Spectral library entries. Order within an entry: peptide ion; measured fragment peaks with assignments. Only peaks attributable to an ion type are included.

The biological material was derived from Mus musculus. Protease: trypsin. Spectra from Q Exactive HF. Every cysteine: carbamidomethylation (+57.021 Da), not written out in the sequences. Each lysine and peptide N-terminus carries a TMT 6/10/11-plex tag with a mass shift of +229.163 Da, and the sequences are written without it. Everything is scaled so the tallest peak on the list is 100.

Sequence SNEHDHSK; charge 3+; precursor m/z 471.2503
230.170 : 100 cleaved tag
317.202 : 8 b1
376.276 : 40 y1
431.245 : 24 b2
463.308 : 79 y2
532.293 : 45 a3
560.288 : 77 b3
600.367 : 18 y3
812.374 : 30 b5
Certainty: high, 99%

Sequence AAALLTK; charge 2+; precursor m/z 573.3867
230.170 : 100 cleaved tag
273.213 : 10 a1
301.207 : 14 b1
344.248 : 4 a2
372.245 : 16 b2
376.276 : 31 y1
415.287 : 4 a3
443.282 : 23 b3
477.324 : 12 y2
556.366 : 19 b4
590.408 : 7 y3
669.450 : 8 b5
703.493 : 4 y4
774.531 : 3 y5
845.566 : 3 y6
Certainty: high, 99%

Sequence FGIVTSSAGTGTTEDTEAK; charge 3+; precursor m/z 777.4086
141.066 : 4 SA-18 internal
159.077 : 12 SA internal
199.072 : 4 DT-18 internal
217.082 : 16 DT internal
230.170 : 100 cleaved tag
231.098 : 3 TE internal
376.276 : 53 y1
377.238 : 15 b1
434.261 : 29 b2
447.313 : 59 y2
519.349 : 19 a3
547.344 : 73 b3
576.355 : 28 y3
618.418 : 6 a4
646.413 : 58 b4
677.403 : 26 y4
729.449 : 4 b5-18
747.462 : 22 b5
792.432 : 24 y5
816.480 : 16 b6-18
834.492 : 12 b6
903.514 : 17 b7-18
921.476 : 9 y6
921.524 : 15 b7
1049.580 : 14 b9
Certainty: high, 99%